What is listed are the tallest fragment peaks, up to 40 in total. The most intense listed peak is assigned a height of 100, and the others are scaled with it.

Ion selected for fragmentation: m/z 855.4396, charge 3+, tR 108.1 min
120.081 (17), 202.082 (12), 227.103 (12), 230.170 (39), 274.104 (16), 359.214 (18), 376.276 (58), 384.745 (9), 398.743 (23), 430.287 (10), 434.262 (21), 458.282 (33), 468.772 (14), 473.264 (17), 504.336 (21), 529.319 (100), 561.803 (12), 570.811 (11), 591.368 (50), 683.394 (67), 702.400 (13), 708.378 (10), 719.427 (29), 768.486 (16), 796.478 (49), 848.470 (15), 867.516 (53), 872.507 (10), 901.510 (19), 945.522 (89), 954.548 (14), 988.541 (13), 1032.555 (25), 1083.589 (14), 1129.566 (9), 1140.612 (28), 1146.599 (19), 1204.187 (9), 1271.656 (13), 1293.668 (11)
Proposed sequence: [TMT6plex]-EVAPGLASEGMFNSPEQSQK[TMT6plex], probability 99%
Modified residues: a TMT 6/10/11-plex tag on the N-terminus and a TMT 6/10/11-plex tag on K20; Theoretical neutral mass: 2563.2994 Da; Intensity explained: 85%
Assignments: y1+ at 376.28, y2+ at 504.34, y3+ at 591.37, y4+ at 719.43, y5+ at 848.47, y6+ at 945.52, y6++ at 473.26, y7+ at 1032.56, y8+ at 1146.60, y9+ at 1293.67, b1+ at 359.21, b2+ at 458.28, b3+ at 529.32, b5+ at 683.39, b6+ at 796.48, b7+ at 867.52, b8+ at 954.55, b9+ at 1083.59, b10+ at 1140.61, b11+ at 1271.66, y4-NH3+ at 702.40, y8-NH3+ at 1129.57, a2+ at 430.29, a6+ at 768.49, internal NS at 202.08, internal PE at 227.10, internal SEG at 274.10, imm. F at 120.08, tag ion at 230.17

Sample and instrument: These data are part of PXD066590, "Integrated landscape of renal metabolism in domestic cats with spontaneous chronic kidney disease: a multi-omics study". Biological source: Felis catus. The sample: material: kidney medulla. Enzymatic digestion was performed using trypsin. Acquisition was done on Orbitrap Fusion Lumos.